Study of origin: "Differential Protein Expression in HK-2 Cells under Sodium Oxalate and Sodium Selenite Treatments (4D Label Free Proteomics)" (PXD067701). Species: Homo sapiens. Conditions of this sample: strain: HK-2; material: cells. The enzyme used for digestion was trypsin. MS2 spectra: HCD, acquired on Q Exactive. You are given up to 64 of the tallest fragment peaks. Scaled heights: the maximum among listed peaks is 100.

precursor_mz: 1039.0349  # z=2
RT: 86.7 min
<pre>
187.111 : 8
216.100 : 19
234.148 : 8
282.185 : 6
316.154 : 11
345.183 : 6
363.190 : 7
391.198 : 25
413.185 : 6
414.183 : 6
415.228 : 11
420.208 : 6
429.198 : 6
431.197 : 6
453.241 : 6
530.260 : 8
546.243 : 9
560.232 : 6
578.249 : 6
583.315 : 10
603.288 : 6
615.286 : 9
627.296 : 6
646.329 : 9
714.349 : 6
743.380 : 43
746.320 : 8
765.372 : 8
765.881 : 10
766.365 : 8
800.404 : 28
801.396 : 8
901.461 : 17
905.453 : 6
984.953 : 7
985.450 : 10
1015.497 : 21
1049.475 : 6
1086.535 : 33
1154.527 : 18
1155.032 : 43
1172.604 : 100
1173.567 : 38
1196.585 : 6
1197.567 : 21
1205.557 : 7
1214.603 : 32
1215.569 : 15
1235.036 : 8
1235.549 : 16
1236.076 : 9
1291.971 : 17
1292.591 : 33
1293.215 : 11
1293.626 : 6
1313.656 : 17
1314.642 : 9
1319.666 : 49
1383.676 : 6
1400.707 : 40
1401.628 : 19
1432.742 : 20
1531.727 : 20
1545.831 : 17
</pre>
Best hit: GQC[+57.0215]SVLLFPGQGSQVVGMGR (0.70)
Precursor neutral mass: 2076.055 Da
Peak assignments:
m/z 1172.60: y12+
m/z 1319.67: y13+
m/z 1432.74: y14+
m/z 1545.83: y15+
m/z 1313.66: b13-H2O+
m/z 1314.64: b13-NH3+
m/z 363.19: y3+
m/z 420.21: y4+
m/z 905.45: b8+
m/z 627.30: b6-H2O+